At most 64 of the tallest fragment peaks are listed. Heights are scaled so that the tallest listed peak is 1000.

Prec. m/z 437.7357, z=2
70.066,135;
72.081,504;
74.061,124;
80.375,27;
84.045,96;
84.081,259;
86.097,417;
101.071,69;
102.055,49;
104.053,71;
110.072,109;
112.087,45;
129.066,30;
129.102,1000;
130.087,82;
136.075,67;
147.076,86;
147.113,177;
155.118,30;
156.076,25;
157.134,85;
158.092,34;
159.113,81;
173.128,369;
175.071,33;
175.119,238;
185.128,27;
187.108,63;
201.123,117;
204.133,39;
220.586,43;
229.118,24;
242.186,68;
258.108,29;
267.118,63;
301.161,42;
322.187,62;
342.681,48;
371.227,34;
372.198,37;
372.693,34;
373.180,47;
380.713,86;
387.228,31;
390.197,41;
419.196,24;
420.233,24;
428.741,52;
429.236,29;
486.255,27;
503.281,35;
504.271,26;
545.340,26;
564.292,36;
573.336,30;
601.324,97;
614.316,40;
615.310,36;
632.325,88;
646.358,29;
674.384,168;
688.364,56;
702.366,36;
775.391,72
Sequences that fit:
- VSDLQQGK (0.99)
PTMs: none; Chemical formula: C36H63N11O14; Theoretical neutral mass: 873.4556 Da; Error: +1.4 ppm; Explained intensity: 48%; Bond coverage: 5 of 7; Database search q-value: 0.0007; Protein match: Myomesin-2 (MYOM2, P54296); Protein positions: 874-881; Measured neutral mass: 873.457 Da
Assignments: 72.081: imm. V, 84.045: imm. Q-NH3, 84.081: imm. K-NH3, 86.097: imm. L/I, 101.071: imm. Q, 129.102: y1-H2O, 130.087: y1-NH3, 147.113: y1, 159.113: a2, 187.108: b2, 204.133: y2, 573.336: y5, 688.364: y6, 775.391: y7

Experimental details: The origin of the sample is Homo sapiens. Experimental condition: strain: HEK293; material: cell lysate; extract: GFP-Trap affinity pull-down. The proteins were cleaved with trypsin. Mass spectrometer: Q Exactive HF-X. Fragmentation method: HCD.